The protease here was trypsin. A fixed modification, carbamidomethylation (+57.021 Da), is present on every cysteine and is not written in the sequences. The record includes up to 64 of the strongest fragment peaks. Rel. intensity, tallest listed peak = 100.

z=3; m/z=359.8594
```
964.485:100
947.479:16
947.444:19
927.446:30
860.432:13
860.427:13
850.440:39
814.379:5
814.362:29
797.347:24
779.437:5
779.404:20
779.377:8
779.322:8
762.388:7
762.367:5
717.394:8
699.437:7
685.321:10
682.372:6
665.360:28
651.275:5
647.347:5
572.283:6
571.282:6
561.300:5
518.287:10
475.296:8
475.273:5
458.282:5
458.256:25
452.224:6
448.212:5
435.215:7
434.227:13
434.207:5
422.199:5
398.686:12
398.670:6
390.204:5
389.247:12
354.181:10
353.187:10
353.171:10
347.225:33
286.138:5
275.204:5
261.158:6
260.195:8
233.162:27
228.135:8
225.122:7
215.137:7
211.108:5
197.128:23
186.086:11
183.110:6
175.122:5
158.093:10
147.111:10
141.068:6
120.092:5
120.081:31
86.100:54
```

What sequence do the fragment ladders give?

Charge 3+ and m/z 359.8594 put the neutral mass of the precursor at 1076.556 Da.

Stepping through the y ions from the C-terminus, beginning from water plus a proton (19.018):
y1 147.111: +128.093 = K
y2 275.204: +128.093 = K
y3 389.247: +114.043 = N
y4 518.287: +129.040 = E
y5 665.360: +147.073 = F
y6 779.404: +114.044 = N
y7 850.440: +71.036 = A
y8 964.485: +114.045 = N
From the final y ion to the full peptide (MH+): 113.08 = L/I

The assignment is INANFENKK, and calculation gives its mass as 1076.561 Da. The steps do not tell L from I, so the letters chosen there are not shown by the ladders.

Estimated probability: 99%
Fragment matches: 964.485: y8, 850.440: y7, 120.081: imm(F), 665.360: y5, 779.404: y6, 947.444: y8-NH3, 389.247: y3, 147.111: y1, 354.181: precursor-NH3 3+, 518.287: y4, 228.135: b2, 762.388: y6-NH3, 647.347: y5-H2O, 211.108: b2-NH3, 390.204: y6 2+, 275.204: y2